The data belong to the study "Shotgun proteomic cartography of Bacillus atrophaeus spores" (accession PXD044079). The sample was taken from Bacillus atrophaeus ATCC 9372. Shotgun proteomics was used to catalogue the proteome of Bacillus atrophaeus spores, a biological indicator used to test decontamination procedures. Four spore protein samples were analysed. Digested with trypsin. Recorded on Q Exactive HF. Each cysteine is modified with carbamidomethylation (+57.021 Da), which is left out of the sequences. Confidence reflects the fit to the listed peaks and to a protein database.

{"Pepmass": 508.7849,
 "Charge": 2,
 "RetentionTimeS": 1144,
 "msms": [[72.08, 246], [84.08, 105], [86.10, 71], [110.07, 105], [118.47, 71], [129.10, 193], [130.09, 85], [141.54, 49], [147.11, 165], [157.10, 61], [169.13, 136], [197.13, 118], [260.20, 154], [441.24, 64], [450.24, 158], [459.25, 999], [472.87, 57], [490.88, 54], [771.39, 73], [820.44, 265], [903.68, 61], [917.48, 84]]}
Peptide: VPSTDKELK
Estimated confidence: near certain, 99%
Modifications: none
Molecular formula: C44H77N11O16
Share of listed intensity explained: 82%
Bonds covered: 4 of 8
From protein: Lipoprotein (BATR1942_13620, A0ABN3ZDF2)
Position in protein: 346-354
Species: Bacillus atrophaeus
Residues whose order the peaks leave open: S3-E7
What each peak is: 147.11 is y1, 260.20 is y2, 820.44 is y7, 917.48 is y8, 459.25 is y8²⁺, 197.13 is b2, 129.10 is y1-H2O, 130.09 is y1-NH3, 450.24 is y8-H2O²⁺, 169.13 is a2, 72.08 is V immonium, 84.08 is K-NH3 immonium, 86.10 is L/I immonium